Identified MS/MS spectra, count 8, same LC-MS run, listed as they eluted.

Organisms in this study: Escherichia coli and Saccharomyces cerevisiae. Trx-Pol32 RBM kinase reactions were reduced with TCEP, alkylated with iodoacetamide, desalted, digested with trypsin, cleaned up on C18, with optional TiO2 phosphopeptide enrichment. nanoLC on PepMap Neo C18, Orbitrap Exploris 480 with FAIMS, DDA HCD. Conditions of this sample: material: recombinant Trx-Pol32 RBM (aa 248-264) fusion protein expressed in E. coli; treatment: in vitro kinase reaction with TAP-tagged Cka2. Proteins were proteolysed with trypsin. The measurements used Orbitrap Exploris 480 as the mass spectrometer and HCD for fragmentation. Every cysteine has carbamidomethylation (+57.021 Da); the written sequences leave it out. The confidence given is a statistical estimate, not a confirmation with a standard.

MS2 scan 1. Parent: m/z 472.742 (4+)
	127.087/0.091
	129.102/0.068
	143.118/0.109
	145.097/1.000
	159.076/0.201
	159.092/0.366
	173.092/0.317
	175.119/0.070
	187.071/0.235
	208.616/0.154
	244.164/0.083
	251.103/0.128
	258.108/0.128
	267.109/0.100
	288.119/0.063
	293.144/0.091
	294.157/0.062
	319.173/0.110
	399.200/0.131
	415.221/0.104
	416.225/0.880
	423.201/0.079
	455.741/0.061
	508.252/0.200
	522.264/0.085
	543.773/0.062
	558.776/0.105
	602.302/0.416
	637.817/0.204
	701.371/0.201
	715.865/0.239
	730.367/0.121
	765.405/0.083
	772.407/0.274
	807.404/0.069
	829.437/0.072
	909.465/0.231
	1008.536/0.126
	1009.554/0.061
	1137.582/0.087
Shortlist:
- TADAVGVHEVHAVWPGSR (confident, 99%)
Molecular formula: C83H126N26O25
Calculated monoisotopic mass: 1886.9387 Da
Precursor neutral mass: 1886.939 Da
Explained peaks: a2 at 145.10 | y4 at 416.23 | y5 at 602.30 | immonium W at 159.09 | b2 at 173.09 | y7 at 772.41 | y13++ at 715.87 | int AD at 187.07 | y8 at 909.47 | y11++ at 637.82 | y6 at 701.37 | int AD-CO at 159.08 | y4++ at 208.62 | y4-NH3 at 399.20 | int ADA at 258.11 | y9 at 1008.54 | y3 at 319.17 | b11++ at 558.78 | int HE at 267.11 | y5-NH3++ at 293.14 | y10 at 1137.58 | y14++ at 765.41 | int GVHE at 423.20 | y1 at 175.12 | b3 at 288.12 | int GVH at 294.16

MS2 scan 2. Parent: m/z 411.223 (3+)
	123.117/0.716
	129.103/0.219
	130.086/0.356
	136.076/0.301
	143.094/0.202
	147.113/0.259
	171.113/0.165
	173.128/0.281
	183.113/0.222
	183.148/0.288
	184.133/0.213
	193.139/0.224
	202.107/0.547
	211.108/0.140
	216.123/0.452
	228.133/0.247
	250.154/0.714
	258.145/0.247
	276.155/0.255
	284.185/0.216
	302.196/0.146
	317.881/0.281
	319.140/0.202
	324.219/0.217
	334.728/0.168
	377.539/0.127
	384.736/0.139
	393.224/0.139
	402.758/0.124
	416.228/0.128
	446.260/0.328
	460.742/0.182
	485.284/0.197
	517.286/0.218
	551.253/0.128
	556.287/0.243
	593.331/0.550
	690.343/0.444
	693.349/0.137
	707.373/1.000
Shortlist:
- TPILNHYFAR (probable, 90%)
Molecular formula: C58H86N16O14
Calculated monoisotopic mass: 1230.6509 Da
Precursor neutral mass: 1230.647 Da
Explained peaks: immonium Y at 136.08 | y4 at 556.29 | y8++ at 517.29 | y7++ at 460.74 | a2 at 171.11 | y3 at 393.22 | y5 at 693.35

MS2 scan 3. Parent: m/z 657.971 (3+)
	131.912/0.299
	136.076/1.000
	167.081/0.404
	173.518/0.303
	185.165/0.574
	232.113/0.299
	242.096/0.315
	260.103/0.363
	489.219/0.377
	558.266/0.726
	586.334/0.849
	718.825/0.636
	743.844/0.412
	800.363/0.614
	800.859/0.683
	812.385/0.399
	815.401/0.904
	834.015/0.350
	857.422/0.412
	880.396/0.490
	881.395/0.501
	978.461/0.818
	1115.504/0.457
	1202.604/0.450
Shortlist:
- QMLYTGYHYNDGPSAVR (probable, 90%)
Molecular formula: C87H126N24O27S
Calculated monoisotopic mass: 1970.8945 Da
Precursor neutral mass: 1970.891 Da
Explained peaks: immonium Y at 136.08 | y8 at 815.40 | y6 at 586.33 | y9 at 978.46 | y10++ at 558.27 | y14++ 13C at 800.86 | y13++ at 718.83 | y14++ at 800.36 | y10 at 1115.50 | b8-NH3++ at 489.22 | b2 at 260.10 | b2-H2O at 242.10 | a2 at 232.11

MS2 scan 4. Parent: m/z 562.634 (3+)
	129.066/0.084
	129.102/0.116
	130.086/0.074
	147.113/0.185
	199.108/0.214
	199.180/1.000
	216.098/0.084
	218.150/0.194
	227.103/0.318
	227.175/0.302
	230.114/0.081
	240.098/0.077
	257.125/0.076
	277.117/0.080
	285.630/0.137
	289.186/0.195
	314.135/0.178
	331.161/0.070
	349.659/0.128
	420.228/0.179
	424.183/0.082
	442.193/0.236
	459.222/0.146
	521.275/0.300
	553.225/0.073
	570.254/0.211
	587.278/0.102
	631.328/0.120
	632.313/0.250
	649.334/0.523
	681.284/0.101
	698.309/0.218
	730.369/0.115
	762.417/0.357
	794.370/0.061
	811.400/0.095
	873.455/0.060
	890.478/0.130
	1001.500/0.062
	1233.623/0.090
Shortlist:
- LLPESQQQIQTMAAK (confident, 99%)
Molecular formula: C72H124N20O24S
Calculated monoisotopic mass: 1684.8818 Da
Precursor neutral mass: 1684.880 Da
Explained peaks: a2 at 199.18 | y6 at 649.33 | y7 at 762.42 | int PE at 227.10 | b2 at 227.18 | y5 at 521.28 | y6-NH3 at 632.31 | int PESQ at 442.19 | int PESQQQ at 698.31 | int PE-CO at 199.11 | int PESQQ at 570.25 | y3 at 289.19 | y2 at 218.15 | y1 at 147.11 | y4 at 420.23 | int PES at 314.14 | y8 at 890.48 | y6-H2O at 631.33 | y1-H2O at 129.10 | y13++ at 730.37 | y11 at 1233.62 | int SQ at 216.10 | int QT at 230.11 | int QQ at 257.13 | y1-NH3 at 130.09 | y9-NH3 at 1001.50 | y8-NH3 at 873.46

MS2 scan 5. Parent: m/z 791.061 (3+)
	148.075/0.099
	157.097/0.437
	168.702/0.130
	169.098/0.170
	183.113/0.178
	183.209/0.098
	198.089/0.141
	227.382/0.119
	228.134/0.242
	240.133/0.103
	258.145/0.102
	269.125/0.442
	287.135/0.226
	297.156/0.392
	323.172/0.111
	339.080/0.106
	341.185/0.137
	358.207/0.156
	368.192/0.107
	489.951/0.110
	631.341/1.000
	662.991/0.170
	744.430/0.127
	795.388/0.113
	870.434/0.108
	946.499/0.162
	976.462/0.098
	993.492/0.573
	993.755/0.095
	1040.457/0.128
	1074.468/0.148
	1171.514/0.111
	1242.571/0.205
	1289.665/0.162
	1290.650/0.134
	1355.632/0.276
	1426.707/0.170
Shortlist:
- VGASAPAIDYHSQQMALPASTQK (probable, 90%)
Molecular formula: C102H163N29O34S
Calculated monoisotopic mass: 2370.1638 Da
Precursor neutral mass: 2370.161 Da
Explained peaks: y6 at 631.34 | y18++ at 993.49 | b2 at 157.10 | b4-H2O at 297.16 | b3 at 228.13 | int GASA at 287.14 | y13 at 1426.71 | int AP at 169.10 | y9 at 946.50 | y12 at 1289.67 | y3-H2O at 358.21 | y7 at 744.43 | y14++ at 795.39 | b5-H2O at 368.19 | int APA at 240.13 | y2-NH3 at 258.15

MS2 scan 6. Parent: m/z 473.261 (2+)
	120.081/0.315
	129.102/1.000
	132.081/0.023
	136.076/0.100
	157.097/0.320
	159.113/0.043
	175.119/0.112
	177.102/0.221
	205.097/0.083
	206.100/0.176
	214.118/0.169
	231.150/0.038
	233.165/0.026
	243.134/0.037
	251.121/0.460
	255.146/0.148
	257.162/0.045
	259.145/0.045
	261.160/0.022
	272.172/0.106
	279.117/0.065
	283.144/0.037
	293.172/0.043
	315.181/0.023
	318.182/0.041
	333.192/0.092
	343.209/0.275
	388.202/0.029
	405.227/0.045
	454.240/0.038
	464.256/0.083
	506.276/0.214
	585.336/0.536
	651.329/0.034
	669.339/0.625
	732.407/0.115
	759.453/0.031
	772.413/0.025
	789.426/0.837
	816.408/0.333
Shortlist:
- GVGFLEAPR (confident, 99%)
Molecular formula: C43H68N12O12
Calculated monoisotopic mass: 944.5080 Da
Precursor neutral mass: 944.507 Da
Explained peaks: a2 at 129.10 | y7 at 789.43 | y5 at 585.34 | b2 at 157.10 | immonium F at 120.08 | y3 at 343.21 | int GF-CO at 177.10 | b3 at 214.12 | y2-NH3 at 255.15 | y6 at 732.41 | y1 at 175.12 | y2 at 272.17 | int GF at 205.10 | parent-H2O++ at 464.26 | y5++ at 293.17 | int GFL at 318.18 | y4-H2O at 454.24 | int LE at 243.13 | int FL-CO at 233.17 | int FL at 261.16
Apparently also in the isolation window: MFYTMVR (2+), giving b2 at 279.12 | y3 at 405.23 | y4 at 506.28 | y5 at 669.34 | y6 at 816.41

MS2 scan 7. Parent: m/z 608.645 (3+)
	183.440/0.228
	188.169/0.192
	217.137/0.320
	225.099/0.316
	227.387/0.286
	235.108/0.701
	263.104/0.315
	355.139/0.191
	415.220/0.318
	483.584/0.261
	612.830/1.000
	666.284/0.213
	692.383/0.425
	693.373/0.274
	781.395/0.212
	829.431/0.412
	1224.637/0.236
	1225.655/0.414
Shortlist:
- DFLSHPGGIAHFEQLR (probable, 90%)
Molecular formula: C83H122N24O23
Calculated monoisotopic mass: 1822.9115 Da
Precursor neutral mass: 1822.913 Da
Explained peaks: y11++ at 612.83 | a2 at 235.11 | y5 at 692.38 | y6 at 829.43 | y6++ at 415.22 | int SH at 225.10 | b2 at 263.10 | y13+++ at 483.58 | y11 at 1224.64

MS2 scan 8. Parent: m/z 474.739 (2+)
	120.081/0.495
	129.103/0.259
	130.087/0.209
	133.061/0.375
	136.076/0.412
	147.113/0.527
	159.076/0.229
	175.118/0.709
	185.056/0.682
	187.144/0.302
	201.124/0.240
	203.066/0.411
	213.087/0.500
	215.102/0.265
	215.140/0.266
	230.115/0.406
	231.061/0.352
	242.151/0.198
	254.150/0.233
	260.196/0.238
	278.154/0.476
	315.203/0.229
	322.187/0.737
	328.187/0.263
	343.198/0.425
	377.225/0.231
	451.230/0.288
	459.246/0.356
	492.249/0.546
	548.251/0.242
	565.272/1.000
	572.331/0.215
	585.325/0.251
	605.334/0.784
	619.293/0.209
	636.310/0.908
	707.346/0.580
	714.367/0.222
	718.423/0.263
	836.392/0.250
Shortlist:
- DDIIDVMK (confident, 99%)
Molecular formula: C40H69N9O15S
Calculated monoisotopic mass: 947.4634 Da
Precursor neutral mass: 947.463 Da
Explained peaks: y5 at 605.33 | y4 at 492.25 | y1 at 147.11 | y2 at 278.15 | a2 at 203.07 | b2 at 231.06 | y6 at 718.42 | int IDV at 328.19 | y1-H2O at 129.10 | y3 at 377.23 | y1-NH3 at 130.09
Apparently also in the isolation window: LTGALEEAANEFR (3+), giving y1 at 175.12 | b2 at 215.14 | y2 at 322.19 | b4 at 343.20 | y3 at 451.23 | y4 at 565.27 | b6 at 585.33 | y5 at 636.31 | y6 at 707.35 | b7 at 714.37 | y7 at 836.39